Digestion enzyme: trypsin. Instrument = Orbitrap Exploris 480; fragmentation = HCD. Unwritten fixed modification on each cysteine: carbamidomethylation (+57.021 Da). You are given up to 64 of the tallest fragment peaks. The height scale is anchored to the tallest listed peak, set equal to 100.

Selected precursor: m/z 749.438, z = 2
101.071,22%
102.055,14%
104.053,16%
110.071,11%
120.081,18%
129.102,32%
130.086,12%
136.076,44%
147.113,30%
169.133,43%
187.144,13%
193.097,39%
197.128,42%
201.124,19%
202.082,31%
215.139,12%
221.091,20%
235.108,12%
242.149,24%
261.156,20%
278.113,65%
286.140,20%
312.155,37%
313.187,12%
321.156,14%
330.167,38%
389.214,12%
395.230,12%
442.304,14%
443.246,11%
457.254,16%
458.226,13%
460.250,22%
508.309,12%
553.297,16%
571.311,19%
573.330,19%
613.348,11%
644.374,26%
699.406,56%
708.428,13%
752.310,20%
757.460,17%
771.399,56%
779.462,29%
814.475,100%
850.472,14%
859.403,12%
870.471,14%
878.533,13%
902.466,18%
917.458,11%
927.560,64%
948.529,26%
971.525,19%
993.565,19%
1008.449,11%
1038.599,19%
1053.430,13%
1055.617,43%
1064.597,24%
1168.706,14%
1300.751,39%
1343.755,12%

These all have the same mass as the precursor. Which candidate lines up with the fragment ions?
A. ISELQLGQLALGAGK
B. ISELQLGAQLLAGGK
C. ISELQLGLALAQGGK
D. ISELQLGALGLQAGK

Choice C (ISELQLGLALAQGGK).

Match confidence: very high
What each peak is:
101.07 → imm(Q)
102.06 → imm(E)
129.10 → y1-H2O
130.09 → y1-NH3
147.11 → y1
201.12 → b2
242.15 → int(GLA)
261.16 → y3
312.16 → b3-H2O
313.19 → int(LAQ)
330.17 → b3
389.21 → y4
443.25 → b4
458.23 → int(SELQ)
460.25 → y5
553.30 → b5-H2O
571.31 → b5
573.33 → y6
644.37 → y7
757.46 → y8
814.48 → y9
927.56 → y10
1055.62 → y11
1168.71 → y12
Likely co-fragmented peptide: ANSGHPGMPM(+15.99)GMADVATVLFTK, charge 3, m/z 750.02; its peaks: y3 395.23, y4 508.31, y6 708.43, b8 752.31, y7 779.46, y8 878.53, y9 993.57, b11 1053.43, y10 1064.60